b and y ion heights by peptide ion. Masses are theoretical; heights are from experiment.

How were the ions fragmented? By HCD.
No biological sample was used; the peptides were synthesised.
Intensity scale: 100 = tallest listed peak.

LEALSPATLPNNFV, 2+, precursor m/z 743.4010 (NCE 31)
118.086	2	y1
243.134	61	b2
265.155	20	y2
314.171	78	b3
379.198	5	y3
427.255	15	b4
514.287	17	b5
590.293	100	y5
682.377	5	b7
703.377	25	y6
783.425	19	b8
896.509	22	b9
972.515	27	y9
1221.647	6	b12

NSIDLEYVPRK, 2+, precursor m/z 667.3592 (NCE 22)
147.113	7	y1
202.082	30	b2
315.166	41	b3
400.267	100	y3
430.193	40	b4
499.335	45	y4
543.277	19	b5
566.822	34	y9^2+
610.338	34	y10^2+
662.398	57	y5
672.320	20	b6
791.441	71	y6
835.383	23	b7
904.525	64	y7
934.452	21	b8
1019.552	92	y8

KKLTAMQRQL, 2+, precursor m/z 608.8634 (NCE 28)
132.102	29	y1
257.197	34	b2
370.281	27	b3
543.316	26	b9^2+
544.816	81	y9^2+
675.361	22	y5
746.398	23	y6
847.445	48	y7
960.530	100	y8
1088.625	20	y9

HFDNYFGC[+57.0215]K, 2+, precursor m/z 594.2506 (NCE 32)
147.113	31	y1
285.135	86	b2
307.143	47	y2
364.165	76	y3
400.162	13	b3
412.672	2	b6^2+
441.182	2	b7^2+
511.233	51	y4
514.204	20	b4
674.297	20	y5
677.268	50	b5
788.340	32	y6
824.336	20	b6
881.358	23	b7
903.367	86	y7
1041.388	7	b8
1050.435	100	y8

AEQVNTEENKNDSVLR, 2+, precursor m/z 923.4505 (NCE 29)
175.119	22	y1
201.087	23	b2
288.203	9	y2
329.146	100	b3
387.271	5	y3
428.214	25	b4
474.303	48	y4
542.257	9	b5
589.330	9	y5
643.305	10	b6
652.826	13	y11^2+
703.373	37	y6
709.847	54	y12^2+
730.318	2	b13^2+
759.381	53	y13^2+
772.347	5	b7
823.411	60	y14^2+
831.468	17	y7
887.932	19	y15^2+
945.511	41	y8
1074.554	45	y9
1143.528	2	b10
1203.596	53	y10
1257.571	4	b11
1304.644	52	y11
1372.598	17	b12
1418.687	91	y12
1517.755	25	y13
1645.814	3	y14
1671.782	4	b15